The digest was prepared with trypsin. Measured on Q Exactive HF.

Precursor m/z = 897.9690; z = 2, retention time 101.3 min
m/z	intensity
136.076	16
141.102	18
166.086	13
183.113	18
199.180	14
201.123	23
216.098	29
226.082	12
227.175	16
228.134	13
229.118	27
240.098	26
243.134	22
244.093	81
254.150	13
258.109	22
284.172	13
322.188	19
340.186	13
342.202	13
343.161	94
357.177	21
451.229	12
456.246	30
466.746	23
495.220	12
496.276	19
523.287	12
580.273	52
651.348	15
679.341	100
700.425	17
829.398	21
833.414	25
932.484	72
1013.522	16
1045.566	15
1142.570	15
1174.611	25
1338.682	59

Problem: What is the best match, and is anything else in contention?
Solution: ALHEEVPGVIEVEQVF
Chance of being right: 99%
Other possibilities: -

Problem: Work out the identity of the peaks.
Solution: y1 +F at 166.086, b3 +ALH at 322.188, b4 +E at 451.229, b5 +E at 580.273, b6 +V at 679.341, b8 +PG at 833.414, b9 +V at 932.484, b9(2+) at 466.746, b10 +I at 1045.566, b10(2+) at 523.287, b11 +E at 1174.611, a6 at 651.348, internal VPG at 254.150, internal VIE at 342.202, internal VEQ at 357.177, internal HEEV at 495.220, internal PGVIE at 496.276
Apparently also in the isolation window: NEVIIIATGMQGEPVEALSQMAQHK [z=3] - b2 at 244.093, y2 at 284.172, b3 at 343.161, b4 at 456.246, y7 at 829.398, y9 at 1013.522, y12 at 1338.682